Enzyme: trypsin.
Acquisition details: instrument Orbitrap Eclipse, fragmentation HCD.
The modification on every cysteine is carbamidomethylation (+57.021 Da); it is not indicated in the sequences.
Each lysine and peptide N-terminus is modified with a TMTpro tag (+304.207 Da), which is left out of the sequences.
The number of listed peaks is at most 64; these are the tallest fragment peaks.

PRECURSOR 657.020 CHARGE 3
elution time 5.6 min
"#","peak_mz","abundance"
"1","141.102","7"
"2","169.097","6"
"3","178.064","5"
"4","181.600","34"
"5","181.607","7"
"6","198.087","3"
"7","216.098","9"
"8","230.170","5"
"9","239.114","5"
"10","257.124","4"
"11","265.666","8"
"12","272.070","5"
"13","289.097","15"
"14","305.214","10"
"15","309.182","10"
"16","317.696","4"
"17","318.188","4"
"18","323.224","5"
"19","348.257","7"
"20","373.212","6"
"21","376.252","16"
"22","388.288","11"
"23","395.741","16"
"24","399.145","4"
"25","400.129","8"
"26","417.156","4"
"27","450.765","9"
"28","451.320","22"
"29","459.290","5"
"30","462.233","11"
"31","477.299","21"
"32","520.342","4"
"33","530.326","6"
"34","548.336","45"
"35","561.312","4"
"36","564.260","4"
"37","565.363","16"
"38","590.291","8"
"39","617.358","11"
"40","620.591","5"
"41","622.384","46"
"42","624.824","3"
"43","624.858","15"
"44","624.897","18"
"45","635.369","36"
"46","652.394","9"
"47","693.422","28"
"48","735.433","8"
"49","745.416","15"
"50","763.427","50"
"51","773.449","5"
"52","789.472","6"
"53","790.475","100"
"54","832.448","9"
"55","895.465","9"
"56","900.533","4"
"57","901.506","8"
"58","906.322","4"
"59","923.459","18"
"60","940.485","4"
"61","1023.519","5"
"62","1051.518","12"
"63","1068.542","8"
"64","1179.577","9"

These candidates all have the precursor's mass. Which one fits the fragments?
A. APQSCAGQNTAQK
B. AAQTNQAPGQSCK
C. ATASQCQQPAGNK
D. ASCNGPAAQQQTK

The answer is C, ATASQCQQPAGNK. Ion matches (b and y): 3 for A, 2 for B, 14 for C and 2 for D.

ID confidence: confident, 99%
Ion assignments:
141.10,internal PA-CO
169.10,internal PA
198.09,internal SQ-H2O
216.10,internal SQ
257.12,internal QQ
289.10,internal QC
305.21,whole tag
348.26,a(1)
376.25,b(1)
395.74,y(5)^2
417.16,internal QCQ
451.32,y(1)
459.29,b(2)-H2O
477.30,b(2)
520.34,a(3)
530.33,b(3)-H2O
548.34,b(3)
565.36,y(2)
617.36,b(4)-H2O
622.38,y(3)
635.37,b(4)
693.42,y(4)
735.43,a(5)
745.42,b(5)-H2O
763.43,b(5)
773.45,y(5)-NH3
790.48,y(5)
895.47,a(6)
901.51,y(6)-NH3
923.46,b(6)
1023.52,a(7)
1051.52,b(7)
1179.58,b(8)